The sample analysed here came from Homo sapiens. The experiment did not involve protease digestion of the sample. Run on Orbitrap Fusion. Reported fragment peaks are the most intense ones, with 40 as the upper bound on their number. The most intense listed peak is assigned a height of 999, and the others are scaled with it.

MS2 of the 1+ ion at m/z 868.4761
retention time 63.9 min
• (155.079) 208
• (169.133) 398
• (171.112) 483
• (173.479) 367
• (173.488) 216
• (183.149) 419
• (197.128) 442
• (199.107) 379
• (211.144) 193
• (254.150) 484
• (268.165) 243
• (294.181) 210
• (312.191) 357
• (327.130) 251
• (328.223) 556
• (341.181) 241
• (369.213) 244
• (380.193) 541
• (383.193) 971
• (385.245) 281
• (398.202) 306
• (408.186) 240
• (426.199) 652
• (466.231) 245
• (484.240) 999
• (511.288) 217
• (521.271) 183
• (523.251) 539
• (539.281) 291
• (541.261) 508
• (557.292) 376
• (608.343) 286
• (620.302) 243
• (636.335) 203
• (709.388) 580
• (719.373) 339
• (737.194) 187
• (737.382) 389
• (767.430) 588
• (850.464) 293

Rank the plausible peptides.
TPIGDGPVL
Confidence: 0.99
Close rivals: none close

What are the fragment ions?
169.133 int(PV-CO); 171.112 a2; 183.149 int(PI-CO); 197.128 int(PV); 199.107 b2; 211.144 int(PI); 254.150 int(GPV); 268.165 int(PIG); 312.191 b3; 327.130 int(GDGP); 328.223 y3; 369.213 b4; 383.193 int(PIGD); 385.245 y4; 466.231 b5-H2O; 484.240 b5; 523.251 b6-H2O; 539.281 y6-H2O; 541.261 b6; 557.292 y6; 620.302 b7-H2O; 709.388 a8; 719.373 b8-H2O; 737.382 b8; 767.430 y8; 850.464 prec-H2O

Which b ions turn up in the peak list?
b2, b3, b4, b5, b6 and b8.

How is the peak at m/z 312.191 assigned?
The peak at m/z 312.191 belongs to b3, i.e. the first 3 residues (TPI), charge 1+.